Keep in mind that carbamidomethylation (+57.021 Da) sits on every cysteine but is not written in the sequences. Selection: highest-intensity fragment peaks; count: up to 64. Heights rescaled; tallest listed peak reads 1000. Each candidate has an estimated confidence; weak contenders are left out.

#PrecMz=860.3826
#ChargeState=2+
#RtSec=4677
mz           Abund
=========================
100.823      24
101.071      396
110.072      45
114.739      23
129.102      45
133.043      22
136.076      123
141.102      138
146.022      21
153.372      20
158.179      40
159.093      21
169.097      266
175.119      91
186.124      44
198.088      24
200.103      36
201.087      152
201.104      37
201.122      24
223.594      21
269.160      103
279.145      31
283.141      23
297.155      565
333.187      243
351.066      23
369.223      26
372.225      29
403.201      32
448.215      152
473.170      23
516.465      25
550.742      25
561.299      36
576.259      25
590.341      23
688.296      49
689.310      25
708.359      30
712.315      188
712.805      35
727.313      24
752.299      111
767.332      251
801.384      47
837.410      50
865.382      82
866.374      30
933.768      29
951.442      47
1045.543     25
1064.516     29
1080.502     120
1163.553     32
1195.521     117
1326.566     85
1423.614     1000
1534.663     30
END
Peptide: PAQPMDENEFIDASR - 99%
Modified residues: none | Elemental formula: C72H110N20O27S | Precursor error: -3.7 ppm | Matched intensity: 72% | Backbone bonds with an ion: 10 of 14 | Organism: Homo sapiens | Peptide ends: one end was not made by the enzyme | Order not fixed by the main ion series: P1-A2, E7-N8, E9-F10, A13-S14
Marked peaks:
101.071 → imm Q
141.102 → a2
169.097 → b2
175.119 → y1
200.103 → AQ internal
269.160 → a3
279.145 → b3-H2O
297.155 → b3
333.187 → y3
448.215 → y4
473.170 → PMDE internal
561.299 → y5
712.315 → y12++
767.332 → y13-H2O++
837.410 → y7
1080.502 → y9
1195.521 → y10
1326.566 → y11
1423.614 → y12

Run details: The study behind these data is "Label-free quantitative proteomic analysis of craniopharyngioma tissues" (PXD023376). The biological material was derived from Homo sapiens. Sample conditions: material: tumor tissue; clinical group: adamantinomatous craniopharyngioma. The peptides come from proteins digested with trypsin. Recorded with HCD fragmentation (instrument: Q Exactive Plus).